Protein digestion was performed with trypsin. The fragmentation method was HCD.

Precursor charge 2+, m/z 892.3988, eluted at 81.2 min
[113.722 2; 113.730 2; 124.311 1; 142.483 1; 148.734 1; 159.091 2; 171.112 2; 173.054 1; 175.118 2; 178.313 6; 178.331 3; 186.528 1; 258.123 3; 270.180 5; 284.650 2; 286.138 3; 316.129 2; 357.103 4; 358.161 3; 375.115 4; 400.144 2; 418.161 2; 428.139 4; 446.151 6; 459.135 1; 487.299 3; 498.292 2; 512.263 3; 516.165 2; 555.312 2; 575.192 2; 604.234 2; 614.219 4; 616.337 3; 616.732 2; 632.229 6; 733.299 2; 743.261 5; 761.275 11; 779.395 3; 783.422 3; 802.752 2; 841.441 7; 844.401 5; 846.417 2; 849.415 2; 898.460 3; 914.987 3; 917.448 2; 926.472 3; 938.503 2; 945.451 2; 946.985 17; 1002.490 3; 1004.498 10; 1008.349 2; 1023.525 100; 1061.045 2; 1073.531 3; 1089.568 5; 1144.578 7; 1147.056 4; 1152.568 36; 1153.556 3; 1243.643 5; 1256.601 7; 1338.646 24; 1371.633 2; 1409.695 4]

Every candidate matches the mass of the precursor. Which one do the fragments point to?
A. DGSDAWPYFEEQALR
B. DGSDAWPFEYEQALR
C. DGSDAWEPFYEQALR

C: DGSDAWEPFYEQALR. Matching b and y ions: 10 for A, 11 for B and 15 for C.

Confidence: 99%
Annotation: 175.118 (y1 +R); 487.299 (y4 +QAL); 616.337 (y5 +E); 779.395 (y6 +Y); 926.472 (y7 +F); 1023.525 (y8 +P); 512.263 (y8++); 1152.568 (y9 +E); 1338.646 (y10 +W); 1409.695 (y11 +A); 173.054 (b2 +DG); 375.115 (b4 +SD); 446.151 (b5 +A); 632.229 (b6 +W); 761.275 (b7 +E); 357.103 (b4-H2O); 428.139 (b5-H2O); 614.219 (b6-H2O); 743.261 (b7-H2O); 604.234 (a6); 258.123 (AW internal); 316.129 (WE internal); 159.091 (immonium W)